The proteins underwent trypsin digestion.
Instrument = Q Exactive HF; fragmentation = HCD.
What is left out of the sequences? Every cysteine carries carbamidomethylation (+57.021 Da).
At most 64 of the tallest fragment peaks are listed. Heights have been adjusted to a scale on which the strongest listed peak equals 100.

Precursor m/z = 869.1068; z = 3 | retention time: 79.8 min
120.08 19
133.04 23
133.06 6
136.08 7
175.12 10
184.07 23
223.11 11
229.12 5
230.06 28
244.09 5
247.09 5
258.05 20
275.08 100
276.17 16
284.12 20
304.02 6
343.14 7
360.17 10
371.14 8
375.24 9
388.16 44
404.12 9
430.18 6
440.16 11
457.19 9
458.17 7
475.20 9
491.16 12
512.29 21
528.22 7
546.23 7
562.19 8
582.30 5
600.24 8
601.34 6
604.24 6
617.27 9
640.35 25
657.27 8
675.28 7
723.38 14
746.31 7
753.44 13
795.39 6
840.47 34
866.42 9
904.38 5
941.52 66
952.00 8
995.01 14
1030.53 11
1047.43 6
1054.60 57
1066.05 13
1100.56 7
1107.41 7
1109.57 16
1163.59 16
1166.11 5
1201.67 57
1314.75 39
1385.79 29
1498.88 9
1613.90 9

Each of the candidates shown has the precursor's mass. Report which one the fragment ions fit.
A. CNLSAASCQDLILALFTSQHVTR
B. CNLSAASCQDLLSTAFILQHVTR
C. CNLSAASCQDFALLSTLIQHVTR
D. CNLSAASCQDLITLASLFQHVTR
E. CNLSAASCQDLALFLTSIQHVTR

E
Matching b and y ions: 19 for A, 20 for B, 20 for C, 19 for D and 25 for E.

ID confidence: 90%
Ions assigned:
175.12 y1 +R
276.17 y2 +T
375.24 y3 +V
512.29 y4 +H
640.35 y5 +Q
753.44 y6 +I
840.47 y7 +S
941.52 y8 +T
1054.60 y9 +L
1201.67 y10 +F
601.34 y10(2+)
1314.75 y11 +L
1385.79 y12 +A
1498.88 y13 +L
1613.90 y14 +D
995.01 y17(2+) +SCQ
1030.53 y18(2+) +A
1066.05 y19(2+) +A
1109.57 y20(2+) +S
1166.11 y21(2+) +L
275.08 b2 +CN
388.16 b3 +L
475.20 b4 +S
546.23 b5 +A
617.27 b6 +A
1100.56 y20-H2O(2+)
258.05 b2-NH3
371.14 b3-NH3
457.19 b4-H2O
458.17 b4-NH3
528.22 b5-H2O
600.24 b6-NH3
133.04 a1
247.09 a2
360.17 a3
229.12 int(DL)
244.09 int(QD)
404.12 int(CQD)
491.16 int(SCQD)
120.08 imm F